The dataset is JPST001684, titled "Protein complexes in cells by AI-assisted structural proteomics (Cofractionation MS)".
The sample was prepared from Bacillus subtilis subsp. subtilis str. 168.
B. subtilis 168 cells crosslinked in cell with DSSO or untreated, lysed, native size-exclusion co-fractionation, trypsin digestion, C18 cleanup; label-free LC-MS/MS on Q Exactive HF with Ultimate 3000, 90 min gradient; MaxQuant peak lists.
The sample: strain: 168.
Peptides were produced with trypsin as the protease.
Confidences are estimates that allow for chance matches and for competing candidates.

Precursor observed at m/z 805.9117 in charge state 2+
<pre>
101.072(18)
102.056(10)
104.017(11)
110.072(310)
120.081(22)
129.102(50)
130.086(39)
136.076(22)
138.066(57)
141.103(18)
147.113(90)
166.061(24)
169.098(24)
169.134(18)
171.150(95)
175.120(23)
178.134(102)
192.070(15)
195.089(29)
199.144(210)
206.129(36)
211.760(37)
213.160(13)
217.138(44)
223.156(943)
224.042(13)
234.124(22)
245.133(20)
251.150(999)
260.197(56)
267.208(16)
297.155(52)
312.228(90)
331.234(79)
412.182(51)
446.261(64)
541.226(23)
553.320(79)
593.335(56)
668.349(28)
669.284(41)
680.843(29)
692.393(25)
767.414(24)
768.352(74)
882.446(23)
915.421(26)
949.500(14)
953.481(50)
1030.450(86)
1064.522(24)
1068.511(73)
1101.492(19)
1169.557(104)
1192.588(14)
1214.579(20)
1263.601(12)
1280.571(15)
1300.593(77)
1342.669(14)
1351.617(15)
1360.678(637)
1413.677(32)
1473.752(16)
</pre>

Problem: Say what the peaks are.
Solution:
mz,ion
101.072,imm(Q)
102.056,imm(E)
110.072,imm(H)
120.081,imm(F)
129.102,y1-H2O
130.086,y1-NH3
141.103,internal PA-CO
147.113,y1
169.098,internal PA
223.156,a2
251.150,b2
260.197,y2
297.155,internal PAQ
331.234,y3
412.182,internal PAQD
446.261,y4
541.226,internal PAQDE
593.335,y5
669.284,internal PAQDEQ
680.843,y12^2+
692.393,y6
949.500,y8
1064.522,y9
1192.588,y10
1342.669,y12-H2O
1351.617,b12
1360.678,y12
1473.752,y13

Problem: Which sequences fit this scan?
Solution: HLPAQDEQVFN[Deamidated]AIK [99%]

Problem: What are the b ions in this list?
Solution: b2 and b12.

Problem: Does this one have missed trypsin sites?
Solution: Count: 0.